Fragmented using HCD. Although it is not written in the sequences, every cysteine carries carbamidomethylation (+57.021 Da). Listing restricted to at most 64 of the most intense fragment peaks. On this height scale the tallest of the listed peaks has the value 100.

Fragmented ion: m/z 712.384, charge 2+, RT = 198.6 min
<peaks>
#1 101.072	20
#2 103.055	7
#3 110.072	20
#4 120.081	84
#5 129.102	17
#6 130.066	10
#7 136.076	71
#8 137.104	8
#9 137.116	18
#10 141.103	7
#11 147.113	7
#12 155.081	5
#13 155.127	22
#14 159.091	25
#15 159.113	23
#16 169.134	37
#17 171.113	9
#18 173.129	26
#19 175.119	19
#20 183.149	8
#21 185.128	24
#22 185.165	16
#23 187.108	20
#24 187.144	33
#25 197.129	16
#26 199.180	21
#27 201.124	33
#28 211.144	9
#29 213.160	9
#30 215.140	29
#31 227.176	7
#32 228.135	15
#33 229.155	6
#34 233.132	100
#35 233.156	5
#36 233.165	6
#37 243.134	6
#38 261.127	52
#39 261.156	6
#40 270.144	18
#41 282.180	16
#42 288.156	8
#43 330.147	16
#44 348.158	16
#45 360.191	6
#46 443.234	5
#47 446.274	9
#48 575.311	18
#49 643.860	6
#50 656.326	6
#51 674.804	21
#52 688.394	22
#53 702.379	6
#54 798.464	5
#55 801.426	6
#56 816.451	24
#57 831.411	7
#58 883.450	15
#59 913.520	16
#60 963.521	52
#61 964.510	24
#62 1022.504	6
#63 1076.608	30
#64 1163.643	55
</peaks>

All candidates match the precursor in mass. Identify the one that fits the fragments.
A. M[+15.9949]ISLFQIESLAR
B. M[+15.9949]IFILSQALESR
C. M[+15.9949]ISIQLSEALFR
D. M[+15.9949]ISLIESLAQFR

The answer is A, M[+15.9949]ISLFQIESLAR.

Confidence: 99%
Fragment ions:
101.072: imm Q
120.081: imm F
175.119: y1
197.129: b2-64
233.132: a2
261.127: b2
330.147: b3-18
348.158: b3
443.234: b4-18
446.274: y4
575.311: y5
688.394: y6
816.451: y7
963.521: y8
1076.608: y9
1163.643: y10